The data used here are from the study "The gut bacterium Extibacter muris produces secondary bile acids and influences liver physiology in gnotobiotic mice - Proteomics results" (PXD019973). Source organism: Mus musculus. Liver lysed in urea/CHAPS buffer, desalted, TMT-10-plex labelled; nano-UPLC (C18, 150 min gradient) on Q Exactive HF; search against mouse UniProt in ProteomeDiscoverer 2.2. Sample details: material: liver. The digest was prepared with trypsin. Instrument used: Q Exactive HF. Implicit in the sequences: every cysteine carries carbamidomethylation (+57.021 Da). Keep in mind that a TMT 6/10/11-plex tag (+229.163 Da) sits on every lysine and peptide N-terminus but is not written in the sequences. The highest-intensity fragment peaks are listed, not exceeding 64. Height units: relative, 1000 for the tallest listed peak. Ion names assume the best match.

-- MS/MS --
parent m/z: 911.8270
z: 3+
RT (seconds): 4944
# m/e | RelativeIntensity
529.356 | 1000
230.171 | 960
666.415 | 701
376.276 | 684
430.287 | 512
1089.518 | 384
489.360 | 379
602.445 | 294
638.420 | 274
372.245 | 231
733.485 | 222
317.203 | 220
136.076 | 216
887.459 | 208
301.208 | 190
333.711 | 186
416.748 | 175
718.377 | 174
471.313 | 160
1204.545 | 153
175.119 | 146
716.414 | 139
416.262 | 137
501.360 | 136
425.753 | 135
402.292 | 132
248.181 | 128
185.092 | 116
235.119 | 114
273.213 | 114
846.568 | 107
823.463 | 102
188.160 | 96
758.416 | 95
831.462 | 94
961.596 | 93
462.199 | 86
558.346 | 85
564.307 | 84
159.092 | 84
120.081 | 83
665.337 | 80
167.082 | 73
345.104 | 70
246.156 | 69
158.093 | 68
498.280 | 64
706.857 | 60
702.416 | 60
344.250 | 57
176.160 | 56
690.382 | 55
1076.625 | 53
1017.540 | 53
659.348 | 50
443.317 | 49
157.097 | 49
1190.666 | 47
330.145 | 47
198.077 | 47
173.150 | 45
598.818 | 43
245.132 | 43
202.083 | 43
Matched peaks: 158.093 (y1-NH3), 159.092 (immonium W), 175.119 (y1), 230.171 (whole tag), 273.213 (a1), 301.208 (b1), 344.250 (a2), 372.245 (b2), 416.262 (y4), 443.317 (a3), 471.313 (b3), 558.346 (b4), 659.348 (y7), 690.382 (a5), 716.414 (b9++), 718.377 (b5), 758.416 (y8), 831.462 (b6), 887.459 (y9), 1017.540 (b7), 1089.518 (y11)
Peptide candidates:
#1 AAVSCLWGKVNSDEVGGEALGR, 0.90
Theoretical neutral mass: 2732.4321 Da; Precursor mass error: +9.9 ppm; Explained intensity: 32%; Backbone bonds with an ion: 14 of 21; Observed mass: 2732.459 Da; Residues whose order the peaks leave open: G8-K9, V10-N11, S12-D13, G16-E18, A19-G21